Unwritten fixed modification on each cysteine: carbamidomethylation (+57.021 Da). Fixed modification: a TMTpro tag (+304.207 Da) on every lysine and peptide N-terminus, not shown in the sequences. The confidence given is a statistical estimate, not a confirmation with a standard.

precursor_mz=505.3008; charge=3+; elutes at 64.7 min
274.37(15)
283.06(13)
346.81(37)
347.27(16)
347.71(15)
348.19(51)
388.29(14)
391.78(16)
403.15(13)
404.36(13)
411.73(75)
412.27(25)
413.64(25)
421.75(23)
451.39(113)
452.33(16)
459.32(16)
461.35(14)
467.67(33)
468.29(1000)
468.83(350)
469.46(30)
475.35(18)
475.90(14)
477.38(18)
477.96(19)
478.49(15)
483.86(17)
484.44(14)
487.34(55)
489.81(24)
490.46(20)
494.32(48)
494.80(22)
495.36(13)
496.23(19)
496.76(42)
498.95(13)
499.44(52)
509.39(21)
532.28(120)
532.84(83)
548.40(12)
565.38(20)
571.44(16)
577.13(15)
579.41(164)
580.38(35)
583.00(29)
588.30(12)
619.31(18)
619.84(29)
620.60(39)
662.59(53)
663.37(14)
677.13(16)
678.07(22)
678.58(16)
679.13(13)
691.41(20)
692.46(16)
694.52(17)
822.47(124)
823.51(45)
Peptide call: M[Oxidation]QLEIQK, probability 98%
PTMs: oxidation on M1 | Monoisotopic mass: 1512.8831 Da | Error: -1.7 ppm | Explained intensity: 48% | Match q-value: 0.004 | Neutral mass: 1512.881 Da | Termini: one end was not made by the enzyme | Residues whose order the peaks leave open: M1-E4
Ion assignments: y1 451.39, y2 579.41, y3 2+ 346.81, b4 822.47, b5 2+ or y5 2+ 468.29, b6 2+ or y6 2+ 532.28, b4 isotope 823.51

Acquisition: The sample is from Homo sapiens. Conditions of this sample: material: cultured cells; extract: OOPS interface (RNA-bound proteins); mixed conditions: mesothelioma patient-derived cell lines 7T, 8T, 13T and healthy primary control cells. enzyme=trypsin. Spectra from Orbitrap Fusion Lumos, fragmentation method CID. Fragments were measured at unit resolution, so match them within 0.5 m/z.